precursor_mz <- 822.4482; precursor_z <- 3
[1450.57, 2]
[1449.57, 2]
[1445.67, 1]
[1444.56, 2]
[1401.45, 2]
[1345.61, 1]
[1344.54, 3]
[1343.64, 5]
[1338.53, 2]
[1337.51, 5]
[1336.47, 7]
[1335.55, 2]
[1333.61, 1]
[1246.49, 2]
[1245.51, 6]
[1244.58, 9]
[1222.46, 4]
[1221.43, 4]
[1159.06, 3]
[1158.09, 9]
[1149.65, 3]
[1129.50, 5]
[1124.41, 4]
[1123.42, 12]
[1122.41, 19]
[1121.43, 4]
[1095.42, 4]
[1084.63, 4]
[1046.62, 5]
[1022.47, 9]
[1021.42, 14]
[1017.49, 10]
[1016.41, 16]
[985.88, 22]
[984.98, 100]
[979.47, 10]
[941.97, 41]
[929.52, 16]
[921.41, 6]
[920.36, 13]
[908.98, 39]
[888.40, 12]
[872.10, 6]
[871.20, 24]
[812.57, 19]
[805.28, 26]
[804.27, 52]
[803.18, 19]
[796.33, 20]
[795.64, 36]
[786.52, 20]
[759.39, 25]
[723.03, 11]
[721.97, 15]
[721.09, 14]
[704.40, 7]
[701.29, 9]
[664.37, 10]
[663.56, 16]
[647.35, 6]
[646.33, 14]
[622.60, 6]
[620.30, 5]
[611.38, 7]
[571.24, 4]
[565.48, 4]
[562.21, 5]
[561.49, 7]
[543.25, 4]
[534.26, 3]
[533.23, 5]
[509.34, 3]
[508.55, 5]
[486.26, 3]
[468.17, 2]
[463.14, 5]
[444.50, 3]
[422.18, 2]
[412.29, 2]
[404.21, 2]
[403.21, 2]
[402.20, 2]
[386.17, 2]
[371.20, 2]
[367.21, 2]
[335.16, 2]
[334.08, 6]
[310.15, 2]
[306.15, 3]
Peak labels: y3 +K(+4)EK(+4) = 412.29, y5 +YE = 704.40, y7 +SE = 920.36, y8 +T = 1021.42, y9 +T = 1122.41, y10 +V = 1221.43, y10^2+ = 611.38, y11 +D = 1336.47, y12 +L = 1449.57, y18^2+ = 1095.42, b4 = 533.23, b5 +I = 646.33, b6 +I = 759.39, b7 +E = 888.40, b8 +Q = 1016.41, b9 +L = 1129.50, b10 +D = 1244.58, b11 +V = 1343.64, b19^2+ = 1158.09, b11-H2O^2+ = 663.56, b5 13C = 647.35, y7 13C = 921.41, b8 13C = 1017.49, y8 13C = 1022.47, y9 13C = 1123.42, y10 13C = 1222.46, b10 13C = 1245.51, y11 13C = 1337.51, b11 13C = 1344.54, y12 13C = 1450.57
Top candidate: R(+6)IQEIIEQLDVTTSEYEK(+4)EK(+4)
Chance of being right: 0.99
Modifications: a heavy SILAC label on R1, a SILAC label on K18 and a SILAC label on K20 | Error: -0.7 ppm | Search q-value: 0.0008 | Source protein: 60 kDa heat shock protein, mitochondrial (HSPD1, P10809) | Location: 370-389 | Protein's organism: Homo sapiens | Observed mass: 2464.323 Da | Residues whose order the peaks leave open: R1-I2, Q3-E4, S14-E15, Y16-E17, K18-E19

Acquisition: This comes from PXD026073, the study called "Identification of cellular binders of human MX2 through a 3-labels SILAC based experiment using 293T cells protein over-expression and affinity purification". Species of origin: Homo sapiens. Experimental condition: strain: 293T; material: cell lysate; extract: streptavidin affinity purification. Proteins were proteolysed with trypsin. Mass spectrometer: LTQ Orbitrap Velos. Fragment masses are of low resolution, good to about 0.5 m/z.